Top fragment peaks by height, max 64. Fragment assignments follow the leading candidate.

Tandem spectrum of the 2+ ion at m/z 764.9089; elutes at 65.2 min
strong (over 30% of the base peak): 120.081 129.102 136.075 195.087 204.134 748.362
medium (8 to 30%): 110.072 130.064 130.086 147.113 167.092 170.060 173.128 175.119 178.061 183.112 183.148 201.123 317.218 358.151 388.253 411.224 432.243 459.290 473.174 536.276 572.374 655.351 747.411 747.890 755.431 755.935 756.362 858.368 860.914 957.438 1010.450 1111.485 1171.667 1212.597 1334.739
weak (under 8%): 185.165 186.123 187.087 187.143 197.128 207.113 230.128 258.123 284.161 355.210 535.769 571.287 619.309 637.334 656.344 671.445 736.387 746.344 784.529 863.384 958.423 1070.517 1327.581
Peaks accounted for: 147.113: y1, 204.134: y2, 317.218: y3, 388.253: y4, 459.290: y5, 572.374: y6, 671.445: y7, 784.529: y8, 1171.667: y12, 1334.739: y13, 736.387: y14^2+, 195.087: b2, 358.151: b3, 473.174: b4, 858.368: b8, 957.438: b9, 1070.517: b10, 535.769: b10^2+, 571.287: b11^2+, 1212.597: b12, 129.102: y1-18, 130.086: y1-17, 186.123: y2-18, 167.092: a2, 110.072: Imm-H, 136.075: Imm-Y
ID: GHYDNSALVLAALGK
Posterior probability: 0.99
Next best: none in contention
Formula: C68H109N19O21
Explained intensity: 55%
Bond coverage: 12 of 14
Neutral mass: 1527.803 Da

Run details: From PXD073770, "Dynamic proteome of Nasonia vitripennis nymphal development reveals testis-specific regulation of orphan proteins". Species sampled: Nasonia vitripennis. Proteolytic enzyme: trypsin. Instrument used: Q Exactive HF.